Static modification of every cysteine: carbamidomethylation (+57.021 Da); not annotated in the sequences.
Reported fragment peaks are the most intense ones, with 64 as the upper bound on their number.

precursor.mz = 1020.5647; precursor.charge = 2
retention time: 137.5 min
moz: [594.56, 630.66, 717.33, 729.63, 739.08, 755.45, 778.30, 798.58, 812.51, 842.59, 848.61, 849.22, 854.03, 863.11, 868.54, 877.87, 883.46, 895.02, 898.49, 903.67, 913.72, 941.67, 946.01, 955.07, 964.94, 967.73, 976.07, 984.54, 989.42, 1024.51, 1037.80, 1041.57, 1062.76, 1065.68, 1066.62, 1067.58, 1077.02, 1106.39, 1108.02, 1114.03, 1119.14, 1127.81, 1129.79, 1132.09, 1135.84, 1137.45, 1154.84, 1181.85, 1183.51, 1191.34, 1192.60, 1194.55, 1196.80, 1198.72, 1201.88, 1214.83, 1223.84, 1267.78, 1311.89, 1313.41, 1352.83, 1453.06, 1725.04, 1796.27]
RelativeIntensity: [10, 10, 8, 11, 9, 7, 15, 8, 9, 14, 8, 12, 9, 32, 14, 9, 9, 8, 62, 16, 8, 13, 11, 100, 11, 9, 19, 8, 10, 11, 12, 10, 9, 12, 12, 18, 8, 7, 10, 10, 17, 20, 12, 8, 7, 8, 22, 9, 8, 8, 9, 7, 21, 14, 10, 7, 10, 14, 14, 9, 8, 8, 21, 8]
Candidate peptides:
1. DGTTGVVVLAGALLEQAEALI: 0.90
Precursor error: -0.1 ppm
Intensity explained: 22%
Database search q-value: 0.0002
From protein: T-complex protein 1 subunit epsilon (cct5, Q9UTM4)
Observed mass: 2039.115 Da
Residues the ladder does not order: D1-V7, G11-A12, E15-E18, A19-I21
Assignments: 630.66 (b7), 729.63 (b8), 755.45 (y7-H2O), 842.59 (b9), 868.54 (y8-H2O), 913.72 (b10), 1041.57 (b12), 1127.81 (y11), 1154.84 (b13), 1181.85 (y12-NH3), 1198.72 (y12), 1267.78 (b14), 1311.89 (y13), 1725.04 (b18)

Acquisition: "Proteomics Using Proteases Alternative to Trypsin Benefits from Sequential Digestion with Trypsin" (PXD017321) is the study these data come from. Species: Schizosaccharomyces pombe OY26. Cells lysed in RIPA with protease inhibitors, short in-gel run on 4-12% Bis-Tris gel, reduction/alkylation, in-gel digestion (AspN or GluC, 16 h), C18 StageTip desalting; nanoLC C18 110 min gradient, Orbitrap Elite, top-20 CID in ion trap. Recorded for this sample: strain: oy26; material: whole cell lysate; extract: in-gel digest with AspN. Proteolysis was carried out with Asp-N. Fragment spectra were generated by CID and measured on LTQ Orbitrap Elite. Expect fragment mass errors of up to 0.5 m/z.